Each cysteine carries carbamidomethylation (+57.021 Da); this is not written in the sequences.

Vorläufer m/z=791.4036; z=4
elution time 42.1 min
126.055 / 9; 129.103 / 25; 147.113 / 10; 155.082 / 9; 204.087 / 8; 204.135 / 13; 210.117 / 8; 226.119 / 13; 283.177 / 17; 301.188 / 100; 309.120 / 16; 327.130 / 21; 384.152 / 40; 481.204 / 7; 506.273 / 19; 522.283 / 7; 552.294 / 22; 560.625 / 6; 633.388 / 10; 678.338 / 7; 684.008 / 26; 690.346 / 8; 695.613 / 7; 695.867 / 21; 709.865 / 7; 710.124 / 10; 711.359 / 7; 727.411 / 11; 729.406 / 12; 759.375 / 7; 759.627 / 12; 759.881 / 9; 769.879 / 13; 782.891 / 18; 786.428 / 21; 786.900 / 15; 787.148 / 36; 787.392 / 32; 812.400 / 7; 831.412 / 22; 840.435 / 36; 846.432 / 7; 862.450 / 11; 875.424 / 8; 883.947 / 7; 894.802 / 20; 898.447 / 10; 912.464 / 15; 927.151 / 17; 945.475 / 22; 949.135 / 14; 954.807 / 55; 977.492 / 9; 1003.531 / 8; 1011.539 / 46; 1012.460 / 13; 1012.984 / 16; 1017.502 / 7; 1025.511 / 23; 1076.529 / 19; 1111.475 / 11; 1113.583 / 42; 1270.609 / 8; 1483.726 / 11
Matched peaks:
147.113: y1
204.135: y2
301.188: y3
729.406: y7
786.428: y8
1011.539: y10
506.273: y10++
840.435: y17++
560.625: y17+++
883.947: y18++
912.464: y19++
1025.511: y21++
684.008: y21+++
862.450: y26+++
894.802: y27+++
927.151: y28+++
327.130: b3
384.152: b4
481.204: b5
831.412: b8
1113.583: b11
1483.726: b15
898.447: b18++
1076.529: b22++
954.807: b29+++
129.103: y1-H2O
283.177: y3-H2O
309.120: b3-H2O
690.346: b14-NH3++
786.900: prec-H2O++++
787.148: prec-NH3++++
155.082: GP internal
226.119: PQ internal
633.388: PPRPGK internal
Sequences that fit: {"[-17.0265]-QSQGPPPRPGKPEGSPSQGGNKPQGPPPHPGK": 0.99}
Modifications: cyclisation to pyroglutamate on the N-terminus; Elemental formula: C137H212N44O43; Theoretical neutral mass: 3161.5755 Da; Intensity explained: 69%

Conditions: The origin of the sample is Homo sapiens. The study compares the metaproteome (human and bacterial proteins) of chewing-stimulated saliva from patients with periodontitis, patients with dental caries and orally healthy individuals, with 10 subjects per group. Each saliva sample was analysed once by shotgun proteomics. The sample: material: stimulated saliva; extract: LysC and trypsin digest; method: nano-LC C18 reversed phase, Q Exactive HF, top12 DDA HCD. Fragmentation was done with HCD.